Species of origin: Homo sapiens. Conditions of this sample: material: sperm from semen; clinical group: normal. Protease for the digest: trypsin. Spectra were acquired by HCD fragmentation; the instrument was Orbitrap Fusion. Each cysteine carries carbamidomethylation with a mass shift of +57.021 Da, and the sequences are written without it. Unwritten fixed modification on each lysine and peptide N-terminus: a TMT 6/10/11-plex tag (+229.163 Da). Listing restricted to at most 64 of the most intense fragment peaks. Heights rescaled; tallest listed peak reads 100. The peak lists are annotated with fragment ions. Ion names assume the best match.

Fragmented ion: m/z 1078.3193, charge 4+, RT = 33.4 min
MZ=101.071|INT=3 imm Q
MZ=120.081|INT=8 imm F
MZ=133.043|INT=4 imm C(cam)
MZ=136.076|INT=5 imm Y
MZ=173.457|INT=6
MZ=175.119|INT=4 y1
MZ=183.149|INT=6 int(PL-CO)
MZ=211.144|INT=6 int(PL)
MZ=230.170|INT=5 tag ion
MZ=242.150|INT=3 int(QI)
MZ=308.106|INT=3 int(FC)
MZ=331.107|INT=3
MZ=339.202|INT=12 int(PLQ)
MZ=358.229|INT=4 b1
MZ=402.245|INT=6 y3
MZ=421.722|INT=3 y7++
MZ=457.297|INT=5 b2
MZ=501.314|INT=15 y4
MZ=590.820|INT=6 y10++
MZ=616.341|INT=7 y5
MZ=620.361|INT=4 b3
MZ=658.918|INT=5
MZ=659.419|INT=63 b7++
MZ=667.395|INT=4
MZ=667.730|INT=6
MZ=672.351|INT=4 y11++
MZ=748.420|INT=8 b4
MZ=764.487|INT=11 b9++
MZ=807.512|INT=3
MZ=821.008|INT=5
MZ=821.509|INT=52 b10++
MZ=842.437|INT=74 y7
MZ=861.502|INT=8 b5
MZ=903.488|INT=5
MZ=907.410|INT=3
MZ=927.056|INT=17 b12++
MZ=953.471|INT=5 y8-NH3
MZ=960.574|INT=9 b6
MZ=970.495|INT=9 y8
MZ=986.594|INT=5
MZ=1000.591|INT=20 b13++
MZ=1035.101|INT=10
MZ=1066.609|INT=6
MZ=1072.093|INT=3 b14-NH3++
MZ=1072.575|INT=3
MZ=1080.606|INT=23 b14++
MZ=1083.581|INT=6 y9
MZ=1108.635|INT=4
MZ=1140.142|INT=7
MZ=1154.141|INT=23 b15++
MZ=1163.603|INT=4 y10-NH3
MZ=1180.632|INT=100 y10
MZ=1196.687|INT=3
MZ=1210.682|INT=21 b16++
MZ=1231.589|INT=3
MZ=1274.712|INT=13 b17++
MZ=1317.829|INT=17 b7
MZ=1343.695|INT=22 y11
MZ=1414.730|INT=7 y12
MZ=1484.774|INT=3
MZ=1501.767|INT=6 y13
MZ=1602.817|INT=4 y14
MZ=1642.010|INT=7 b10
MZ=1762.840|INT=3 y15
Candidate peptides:
- QVYQIVKPLNPNFCFLQCTSAYPLQPEDVNLR | 99%
Modified residues: only the fixed ones
Theoretical neutral mass: 4309.2434 Da
Intensity explained: 88%
Bond coverage: 27 of 31
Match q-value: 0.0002
Protein match: N-acetylneuraminate-9-phosphate synthase (NANS, Q9NR45)
Location: 167-198
Measured neutral mass: 4309.248 Da
Order not fixed by the main ion series: P8-L9, P11-N12, P26-E27, N30-L31